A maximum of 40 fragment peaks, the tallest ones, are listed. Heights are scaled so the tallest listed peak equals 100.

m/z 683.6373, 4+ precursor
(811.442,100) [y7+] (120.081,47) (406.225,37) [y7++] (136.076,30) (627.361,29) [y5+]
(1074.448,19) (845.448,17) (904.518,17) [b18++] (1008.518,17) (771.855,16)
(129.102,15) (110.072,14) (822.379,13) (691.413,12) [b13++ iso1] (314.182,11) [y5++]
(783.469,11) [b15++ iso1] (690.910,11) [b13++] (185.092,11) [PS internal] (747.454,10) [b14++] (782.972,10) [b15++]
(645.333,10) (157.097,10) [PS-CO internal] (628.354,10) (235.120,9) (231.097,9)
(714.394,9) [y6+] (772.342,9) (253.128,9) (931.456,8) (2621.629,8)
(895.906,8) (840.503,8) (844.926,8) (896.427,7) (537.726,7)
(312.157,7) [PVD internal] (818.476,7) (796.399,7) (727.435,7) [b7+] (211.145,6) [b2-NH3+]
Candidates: {"KVLGDTLLTKPVDIAADGLPSPNQLR": 0.90}
Modifications: none
Chemical formula: C121H207N33O38
Theoretical neutral mass: 2730.5280 Da
Error: -2.9 ppm
Matched intensity: 49%
Cleavages seen: 8 of 25
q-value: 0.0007
From protein: 1-phosphatidylinositol 4,5-bisphosphate phosphodiesterase gamma-1 (Plcg1, Q62077)
Position in protein: 431-456

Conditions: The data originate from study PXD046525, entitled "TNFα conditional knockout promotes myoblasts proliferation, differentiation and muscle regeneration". Source species: Mus musculus. Recorded for this sample: material: primary myoblasts; genotype: floxed control (Tnf flox); time: 2 days differentiation; extract: cytoplasmic protein fraction. The protease here was trypsin. Spectra were acquired by HCD fragmentation; the instrument was Orbitrap Exploris 480.